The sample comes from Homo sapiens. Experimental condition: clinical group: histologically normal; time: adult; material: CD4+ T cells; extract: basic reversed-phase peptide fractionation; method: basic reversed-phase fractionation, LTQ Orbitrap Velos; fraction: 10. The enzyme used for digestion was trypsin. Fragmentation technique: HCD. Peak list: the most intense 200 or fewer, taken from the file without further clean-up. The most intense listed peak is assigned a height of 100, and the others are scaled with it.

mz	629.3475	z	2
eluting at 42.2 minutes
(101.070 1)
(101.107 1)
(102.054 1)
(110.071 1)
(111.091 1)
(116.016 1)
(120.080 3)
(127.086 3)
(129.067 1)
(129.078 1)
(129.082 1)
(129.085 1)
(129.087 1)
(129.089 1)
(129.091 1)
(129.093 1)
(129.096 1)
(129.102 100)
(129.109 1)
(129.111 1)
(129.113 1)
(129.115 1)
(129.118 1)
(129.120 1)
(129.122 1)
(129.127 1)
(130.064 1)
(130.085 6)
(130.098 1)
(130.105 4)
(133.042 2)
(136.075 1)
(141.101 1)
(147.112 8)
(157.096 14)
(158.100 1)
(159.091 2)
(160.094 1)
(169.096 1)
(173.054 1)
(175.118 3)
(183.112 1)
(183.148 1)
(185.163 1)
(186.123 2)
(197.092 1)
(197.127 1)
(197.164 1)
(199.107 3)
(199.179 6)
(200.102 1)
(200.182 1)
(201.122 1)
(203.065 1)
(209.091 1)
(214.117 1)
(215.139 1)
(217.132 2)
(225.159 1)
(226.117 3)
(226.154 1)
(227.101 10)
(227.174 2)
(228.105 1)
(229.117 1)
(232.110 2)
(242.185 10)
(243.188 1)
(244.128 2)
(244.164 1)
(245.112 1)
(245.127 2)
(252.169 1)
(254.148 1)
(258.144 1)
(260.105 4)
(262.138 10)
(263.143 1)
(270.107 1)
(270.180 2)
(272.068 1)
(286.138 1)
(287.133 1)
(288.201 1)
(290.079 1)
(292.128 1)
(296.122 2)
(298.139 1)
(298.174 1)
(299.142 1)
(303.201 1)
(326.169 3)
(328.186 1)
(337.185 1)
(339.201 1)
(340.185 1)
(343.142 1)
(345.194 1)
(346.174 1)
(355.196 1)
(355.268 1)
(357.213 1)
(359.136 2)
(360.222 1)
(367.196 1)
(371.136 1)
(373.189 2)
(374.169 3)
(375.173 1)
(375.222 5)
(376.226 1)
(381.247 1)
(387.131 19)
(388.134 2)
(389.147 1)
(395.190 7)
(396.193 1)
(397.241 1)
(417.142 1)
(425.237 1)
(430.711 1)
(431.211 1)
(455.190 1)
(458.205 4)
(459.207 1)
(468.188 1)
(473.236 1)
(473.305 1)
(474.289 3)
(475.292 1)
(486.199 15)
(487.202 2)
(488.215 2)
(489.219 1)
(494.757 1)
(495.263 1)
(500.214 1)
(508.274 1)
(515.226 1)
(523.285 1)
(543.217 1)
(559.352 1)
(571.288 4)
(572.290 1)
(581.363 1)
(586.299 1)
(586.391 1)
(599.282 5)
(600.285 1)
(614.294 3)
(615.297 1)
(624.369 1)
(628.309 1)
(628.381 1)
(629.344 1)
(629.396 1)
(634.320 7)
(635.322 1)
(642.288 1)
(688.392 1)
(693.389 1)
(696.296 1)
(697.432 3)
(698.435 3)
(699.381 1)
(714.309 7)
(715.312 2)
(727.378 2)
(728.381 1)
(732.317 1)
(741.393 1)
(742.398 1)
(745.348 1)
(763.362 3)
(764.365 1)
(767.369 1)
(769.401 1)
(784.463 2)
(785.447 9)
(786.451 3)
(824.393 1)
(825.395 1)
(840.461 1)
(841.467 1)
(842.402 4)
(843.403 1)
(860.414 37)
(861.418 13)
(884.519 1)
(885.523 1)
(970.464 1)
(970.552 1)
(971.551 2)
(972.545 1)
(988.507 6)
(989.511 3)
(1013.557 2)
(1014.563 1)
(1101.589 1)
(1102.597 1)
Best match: [+43.0058]-LLKPEC[+57.0215]VLDK (confident, 99%)
PTMs: carbamylation on the N-terminus and carbamidomethylation on C6 | Precursor mass error: +0.5 ppm | Bond coverage: 9 of 9 | Protein's organism: Homo sapiens | Precursor neutral mass: 1256.680 Da
Peak assignments:
129.102,a1
860.414,y7
387.131,PEC[+57.0215] internal
486.199,PEC[+57.0215]V internal
157.096,b1
861.418,y7 13C
227.101,PE internal
242.185,a2
262.138,y2
147.112,y1
714.309,PEC[+57.0215]VLD internal
634.320,y5
130.085,y1-NH3
988.507,y8
599.282,PEC[+57.0215]VL internal
375.222,y3
260.105,C[+57.0215]V internal
842.402,y7-H2O
474.289,y4
199.107,PE-CO internal
989.511,y8 13C
763.362,y6
487.202,PEC[+57.0215]V internal 13C
488.215,C[+57.0215]VLD internal
715.312,PEC[+57.0215]VLD internal 13C
232.110,C[+57.0215]V-CO internal
244.128,y2-H2O
270.180,b2
388.134,PEC[+57.0215] internal 13C
373.189,C[+57.0215]VL internal
133.042,imm. C(cam)
635.322,y5 13C
389.147,EC[+57.0215]V internal
764.365,y6 13C
600.285,PEC[+57.0215]VL internal 13C
515.226,KPEC[+57.0215] internal
290.079,EC[+57.0215] internal
843.403,y7-H2O 13C
494.757,y8^2
371.136,EC[+57.0215]V-H2O internal
1101.589,y9
245.112,y2-NH3
226.154,KP internal
629.344,precursor^2
229.117,LD internal
209.091,PE-H2O internal
328.186,VLD internal
243.188,a2 13C
158.100,b1 13C
252.169,b2-H2O
263.143,y2 13C
101.107,imm. K
475.292,y4 13C
228.105,PE internal 13C
355.196,KPE internal
1102.597,y9 13C
102.054,imm. E
201.122,LD-CO internal
337.185,KPE-H2O internal
376.226,y3 13C
357.213,y3-H2O
745.348,y6-H2O
272.068,EC[+57.0215]-H2O internal
624.369,b5
430.711,y7^2
489.219,C[+57.0215]VLD internal 13C
381.247,b3-NH3
431.211,y7^2 13C
495.263,y8^2 13C
767.369,b6-NH3